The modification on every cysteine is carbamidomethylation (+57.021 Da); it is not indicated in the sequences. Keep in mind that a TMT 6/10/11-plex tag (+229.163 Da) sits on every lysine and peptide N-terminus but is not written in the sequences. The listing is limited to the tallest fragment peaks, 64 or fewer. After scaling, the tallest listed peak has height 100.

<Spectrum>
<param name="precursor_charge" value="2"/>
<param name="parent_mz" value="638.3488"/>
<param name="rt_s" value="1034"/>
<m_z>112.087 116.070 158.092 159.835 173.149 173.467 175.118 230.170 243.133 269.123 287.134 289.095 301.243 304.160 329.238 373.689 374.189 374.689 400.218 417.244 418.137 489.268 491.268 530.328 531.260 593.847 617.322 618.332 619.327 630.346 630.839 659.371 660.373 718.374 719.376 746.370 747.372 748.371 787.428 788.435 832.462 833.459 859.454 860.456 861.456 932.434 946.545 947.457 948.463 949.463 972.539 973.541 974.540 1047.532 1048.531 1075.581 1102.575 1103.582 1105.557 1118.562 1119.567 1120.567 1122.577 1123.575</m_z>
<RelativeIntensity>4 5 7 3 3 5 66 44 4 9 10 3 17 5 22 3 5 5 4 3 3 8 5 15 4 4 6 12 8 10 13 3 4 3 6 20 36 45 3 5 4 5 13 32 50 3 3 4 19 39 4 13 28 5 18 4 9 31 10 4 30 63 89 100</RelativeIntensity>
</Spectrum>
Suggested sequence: VCQELIER
Certainty: 0.99
Mods: only the fixed ones; Chemical formula: C51[13C]4H95N14[15N]O17S; Calculated mass: 1274.6856 Da; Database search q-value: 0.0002; From protein: 40S ribosomal protein S20-like protein (CTHT_0020000, G0S379); Position in protein: 34-41
Peak identities:
mz,ion
175.118,y1
304.160,y2
417.244,y3
530.328,y4
659.371,y5
787.428,y6
947.457,y7
329.238,b1
489.268,b2
617.322,b3
746.370,b4
859.454,b5
972.539,b6
158.092,y1-NH3
287.134,y2-NH3
400.218,y3-NH3
301.243,a1
718.374,a4
418.137,internal-CQE
112.087,immonium R-NH3
230.170,cleaved tag

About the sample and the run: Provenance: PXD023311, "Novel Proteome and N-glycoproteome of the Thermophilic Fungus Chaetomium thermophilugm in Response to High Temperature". Species: Thermochaetoides thermophila. Enzyme: trypsin. The peptide ions were fragmented by HCD; the mass spectrometer was Q Exactive Plus.